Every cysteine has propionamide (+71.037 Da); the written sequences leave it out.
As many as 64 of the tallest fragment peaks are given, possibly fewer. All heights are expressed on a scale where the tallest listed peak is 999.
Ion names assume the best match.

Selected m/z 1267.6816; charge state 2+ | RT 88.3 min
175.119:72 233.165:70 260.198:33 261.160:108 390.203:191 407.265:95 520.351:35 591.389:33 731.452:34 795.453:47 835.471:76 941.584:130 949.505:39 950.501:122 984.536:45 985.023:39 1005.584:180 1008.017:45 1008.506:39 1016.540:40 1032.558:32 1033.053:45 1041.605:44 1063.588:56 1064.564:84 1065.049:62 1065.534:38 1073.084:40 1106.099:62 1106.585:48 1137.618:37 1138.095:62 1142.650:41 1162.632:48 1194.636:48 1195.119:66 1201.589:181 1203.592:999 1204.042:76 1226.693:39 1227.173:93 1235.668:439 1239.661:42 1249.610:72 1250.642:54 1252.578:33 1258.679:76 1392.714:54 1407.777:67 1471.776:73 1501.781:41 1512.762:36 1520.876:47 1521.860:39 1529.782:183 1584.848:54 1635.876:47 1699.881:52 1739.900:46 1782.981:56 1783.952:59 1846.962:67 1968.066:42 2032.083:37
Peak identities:
260.198 → y2
407.265 → y3
520.351 → y4
591.389 → y5
795.453 → y7
1005.584 → y9
1142.650 → y10
1471.776 → y13
1584.848 → y14
1699.881 → y15
1846.962 → y16
2032.083 → y18
1016.540 → y18²⁺
1073.084 → y19²⁺
1137.618 → y20²⁺
261.160 → b2
390.203 → b3
835.471 → b7
950.501 → b8
1063.588 → b9
1392.714 → b12
1529.782 → b13
1739.900 → b15
1008.017 → b18²⁺
1064.564 → b19²⁺
1138.095 → b20²⁺
1194.636 → b21²⁺
731.452 → y7-CH4SO
941.584 → y9-CH4SO
1239.661 → y11-NH3
1407.777 → y13-CH4SO
1968.066 → y18-CH4SO
984.536 → y18-CH4SO²⁺
1512.762 → b13-NH3
233.165 → a2
1501.781 → a13
1258.679 → precursor-H2O²⁺
Best match: FLEIGKFDLSQNHPLGM(+15.99)AIFLK
Confidence: confident, 99%
Mods: oxidation on M17
Molecular formula: C119H184N28O31S
Calculated monoisotopic mass: 2533.3403 Da
Error: +3.3 ppm
Bond coverage: 15 of 21
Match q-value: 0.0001
Protein match: Fatty acid synthase (FASN, P49327)
Position in protein: 1766-1787
Protein's organism: Homo sapiens
Order not fixed by the main ion series: F1-L2, G5-K6, S10-N12, P14-L15, G16-M17

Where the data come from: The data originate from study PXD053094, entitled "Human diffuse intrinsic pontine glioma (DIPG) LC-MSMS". The sample comes from Homo sapiens. Sample details: material: anti-Flag immunoprecipitate from whole-cell lysate; extract: Flag affinity pull-down, SDS-PAGE gel bands. enzyme=trypsin. Measured on Q Exactive HF (HCD).